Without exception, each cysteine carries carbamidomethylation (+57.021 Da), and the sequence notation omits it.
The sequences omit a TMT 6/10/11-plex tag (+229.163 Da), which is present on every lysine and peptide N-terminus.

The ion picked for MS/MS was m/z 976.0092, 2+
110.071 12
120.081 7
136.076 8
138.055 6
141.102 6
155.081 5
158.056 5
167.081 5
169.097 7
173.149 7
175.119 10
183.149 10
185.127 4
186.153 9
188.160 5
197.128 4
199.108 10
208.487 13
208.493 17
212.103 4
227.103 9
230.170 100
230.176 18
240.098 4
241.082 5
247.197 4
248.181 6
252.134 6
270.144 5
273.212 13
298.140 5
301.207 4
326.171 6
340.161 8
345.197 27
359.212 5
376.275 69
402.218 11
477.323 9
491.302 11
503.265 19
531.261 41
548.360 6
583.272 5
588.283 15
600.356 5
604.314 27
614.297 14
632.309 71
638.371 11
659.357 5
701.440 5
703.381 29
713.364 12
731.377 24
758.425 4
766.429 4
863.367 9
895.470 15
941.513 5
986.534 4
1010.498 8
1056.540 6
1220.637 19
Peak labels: 120.08 = imm(F); 197.13 = int. VP; 230.17 = intact tag; 326.17 = int. PID; 345.20 = b1; 376.28 = y1; 402.22 = b2; 491.30 = y2; 503.27 = a3; 531.26 = b3; 583.27 = int. PIDEQ; 604.31 = a4; 614.30 = b4-H2O; 632.31 = b4; 638.37 = y3; 703.38 = a5; 713.36 = b5-H2O; 731.38 = b5; 766.43 = y4; 895.47 = y5; 941.51 = b7; 1010.50 = y6; 1056.54 = b8; 1220.64 = y8
Candidate peptides:
* N[+0.9840]GETVPIDEQFDK 99%
Mods: deamidation on N1
Molecular formula: C80[13C]8H137N17[15N]2O30
Calculated mass: 1949.9988 Da
Bond coverage: 11 of 12
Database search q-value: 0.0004
From protein: Kinesin-1 heavy chain (KIF5B, P33176)
Protein's organism: Homo sapiens
Order not shown by the fragments: P6-I7

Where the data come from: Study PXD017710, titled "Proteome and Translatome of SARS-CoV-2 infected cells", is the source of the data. Organism of origin: Homo sapiens. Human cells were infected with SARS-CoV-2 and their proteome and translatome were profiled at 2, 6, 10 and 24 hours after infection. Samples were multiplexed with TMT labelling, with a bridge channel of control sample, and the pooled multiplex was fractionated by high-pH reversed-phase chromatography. Proteins were proteolysed with trypsin. Instrument: Q Exactive HF, HCD.